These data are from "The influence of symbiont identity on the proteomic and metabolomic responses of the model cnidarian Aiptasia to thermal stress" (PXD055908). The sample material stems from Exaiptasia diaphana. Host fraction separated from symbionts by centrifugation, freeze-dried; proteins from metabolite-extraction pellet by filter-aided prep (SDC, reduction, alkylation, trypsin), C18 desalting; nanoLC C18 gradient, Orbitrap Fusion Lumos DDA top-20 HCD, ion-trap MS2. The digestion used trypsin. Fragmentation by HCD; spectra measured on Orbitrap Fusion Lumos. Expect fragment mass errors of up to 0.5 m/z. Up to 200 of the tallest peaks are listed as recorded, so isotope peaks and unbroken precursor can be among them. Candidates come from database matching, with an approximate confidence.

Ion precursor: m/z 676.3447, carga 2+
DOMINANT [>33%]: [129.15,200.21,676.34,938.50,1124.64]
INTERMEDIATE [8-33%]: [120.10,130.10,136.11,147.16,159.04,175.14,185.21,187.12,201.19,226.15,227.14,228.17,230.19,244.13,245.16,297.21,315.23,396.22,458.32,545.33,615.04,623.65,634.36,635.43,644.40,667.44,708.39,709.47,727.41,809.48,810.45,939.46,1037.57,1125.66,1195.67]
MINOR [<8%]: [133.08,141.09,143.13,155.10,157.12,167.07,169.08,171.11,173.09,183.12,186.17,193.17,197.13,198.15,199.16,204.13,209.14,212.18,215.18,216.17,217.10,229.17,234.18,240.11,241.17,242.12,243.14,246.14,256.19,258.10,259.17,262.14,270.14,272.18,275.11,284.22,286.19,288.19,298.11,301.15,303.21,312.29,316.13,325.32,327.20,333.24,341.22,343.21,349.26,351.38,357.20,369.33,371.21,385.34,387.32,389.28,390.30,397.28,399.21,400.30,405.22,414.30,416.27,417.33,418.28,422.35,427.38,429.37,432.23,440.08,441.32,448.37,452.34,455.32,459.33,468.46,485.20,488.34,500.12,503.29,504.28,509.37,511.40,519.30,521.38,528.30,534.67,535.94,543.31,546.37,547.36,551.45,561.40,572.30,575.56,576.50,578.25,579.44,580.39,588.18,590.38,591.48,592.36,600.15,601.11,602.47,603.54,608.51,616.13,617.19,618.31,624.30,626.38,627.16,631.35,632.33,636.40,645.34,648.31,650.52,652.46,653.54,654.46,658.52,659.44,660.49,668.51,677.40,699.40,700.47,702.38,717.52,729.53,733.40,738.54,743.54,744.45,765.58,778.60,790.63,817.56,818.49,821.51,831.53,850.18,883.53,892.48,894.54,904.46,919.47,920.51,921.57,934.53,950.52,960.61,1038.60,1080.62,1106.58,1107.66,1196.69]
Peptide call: [+57.0215]-VASVETYSPVSR - 0.80 or another sequence or form - 0.20
Observed mass: 1350.675 Da
Fragment annotation: 175.14 [y1]; 262.14 [y2]; 458.32 [y4]; 545.33 [y5]; 708.39 [y6]; 809.48 [y7]; 938.50 [y8]; 1037.57 [y9]; 1124.64 [y10]; 1195.67 [y11]; 228.17 [b2]; 315.23 [b3]; 414.30 [b4]; 543.31 [b5]; 644.40 [b6]; 894.54 [b8]; 244.13 [y2-H2O]; 920.51 [y8-H2O]; 1106.58 [y10-H2O]; 297.21 [b3-H2O]; 396.22 [b4-H2O]; 626.38 [b6-H2O]; 129.15 [a1]; 200.21 [a2]; 667.44 [p-H2O++]; 136.11 [immonium Y]; 645.34 [b6 isotope]; 810.45 [y7 isotope]; 939.46 [y8 isotope]; 1038.60 [y9 isotope]; 1125.66 [y10 isotope]; 1196.69 [y11 isotope]